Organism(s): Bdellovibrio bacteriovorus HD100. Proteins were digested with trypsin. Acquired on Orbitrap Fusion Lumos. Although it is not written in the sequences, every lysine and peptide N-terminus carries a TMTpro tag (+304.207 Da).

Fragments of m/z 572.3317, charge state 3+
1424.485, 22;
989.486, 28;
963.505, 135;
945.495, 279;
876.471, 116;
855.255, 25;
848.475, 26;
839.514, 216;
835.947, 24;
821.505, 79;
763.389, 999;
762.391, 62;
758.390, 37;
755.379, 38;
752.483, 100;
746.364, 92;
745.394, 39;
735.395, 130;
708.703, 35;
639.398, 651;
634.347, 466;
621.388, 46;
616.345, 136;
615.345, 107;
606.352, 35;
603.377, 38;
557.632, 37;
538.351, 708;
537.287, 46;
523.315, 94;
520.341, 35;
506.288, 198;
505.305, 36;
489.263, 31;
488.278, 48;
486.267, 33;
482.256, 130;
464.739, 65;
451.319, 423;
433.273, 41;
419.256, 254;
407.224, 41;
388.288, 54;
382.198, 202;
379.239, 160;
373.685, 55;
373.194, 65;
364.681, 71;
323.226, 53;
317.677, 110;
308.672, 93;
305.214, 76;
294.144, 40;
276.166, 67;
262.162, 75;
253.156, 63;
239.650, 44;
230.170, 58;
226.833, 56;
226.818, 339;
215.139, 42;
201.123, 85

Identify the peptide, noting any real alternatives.
NSQEISLTSK - secure

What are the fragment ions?
451.319 -> y1, 538.351 -> y2, 639.398 -> y3, 752.483 -> y4, 839.514 -> y5, 419.256 -> b1, 506.288 -> b2, 634.347 -> b3, 763.389 -> b4, 876.471 -> b5, 963.505 -> b6, 520.341 -> y2-H2O, 621.388 -> y3-H2O, 821.505 -> y5-H2O, 488.278 -> b2-H2O, 489.263 -> b2-NH3, 746.364 -> b4-NH3, 945.495 -> b6-H2O, 606.352 -> a3, 735.395 -> a4, 848.475 -> a5, 201.123 -> IS internal, 215.139 -> LT internal, 305.214 -> cleaved tag

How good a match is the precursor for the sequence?
Error in ppm: -1.5 (calculated m/z 572.3325).

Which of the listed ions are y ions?
y1, y2, y3, y4 and y5.

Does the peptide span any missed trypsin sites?
No missed sites.

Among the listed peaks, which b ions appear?
b1, b2, b3, b4, b5 and b6.